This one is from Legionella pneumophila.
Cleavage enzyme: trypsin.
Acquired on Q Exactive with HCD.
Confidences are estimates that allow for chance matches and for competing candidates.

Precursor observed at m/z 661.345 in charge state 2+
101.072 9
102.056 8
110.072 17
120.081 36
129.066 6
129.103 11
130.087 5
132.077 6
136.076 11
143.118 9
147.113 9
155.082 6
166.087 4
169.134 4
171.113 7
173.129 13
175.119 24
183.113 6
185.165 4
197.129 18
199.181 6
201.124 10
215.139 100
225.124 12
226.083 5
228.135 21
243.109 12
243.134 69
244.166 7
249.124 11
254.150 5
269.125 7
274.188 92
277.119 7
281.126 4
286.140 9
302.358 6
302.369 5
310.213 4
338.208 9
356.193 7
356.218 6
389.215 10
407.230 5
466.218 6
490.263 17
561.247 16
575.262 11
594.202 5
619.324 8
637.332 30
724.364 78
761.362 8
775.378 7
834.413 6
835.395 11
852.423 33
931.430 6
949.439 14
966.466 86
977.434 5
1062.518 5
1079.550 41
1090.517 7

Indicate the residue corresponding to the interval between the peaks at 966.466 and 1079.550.
The gap amounts to 113.084; the matching residue is leucine or isoleucine (L/I) at residue mass 113.084.

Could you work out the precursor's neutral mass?
It is 1320.675 Da, since (m/z − 1.00728) × 2 gives that value.

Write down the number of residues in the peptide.
Number of residues: 11.

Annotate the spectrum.
215.139 (a(2)), 274.188 (y(2)), 966.466 (y(8)), 724.364 (y(6)), 243.134 (b(2)), 1079.550 (y(9)), 120.081 (imm F), 852.423 (y(7)), 637.332 (y(5)), 175.119 (y(1)), 228.135 (IN internal), 490.263 (y(4)), 949.439 (y(8)-NH3), 243.109 (NQ internal), 225.124 (b(2)-H2O), 249.124 (FT internal), 835.395 (y(7)-NH3), 389.215 (y(3)), 338.208 (b(3)-H2O), 101.072 (imm Q), 619.324 (y(5)-H2O), 102.056 (a(1)), 356.193 (INQ internal), 834.413 (y(7)-H2O), 356.218 (b(3)), 1062.518 (y(9)-NH3)

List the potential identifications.
EIINQSFTDVR, probability 99%

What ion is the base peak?
m/z 215.139 corresponds to a(2), i.e. the first 2 residues (EI), charge 1+, minus CO.

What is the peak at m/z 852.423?
m/z 852.423: y(7), the last 7 residues (QSFTDVR), charge 1+.

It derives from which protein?
VirK protein (C3928_04335, A0A0C9PG21), residues 50 to 60.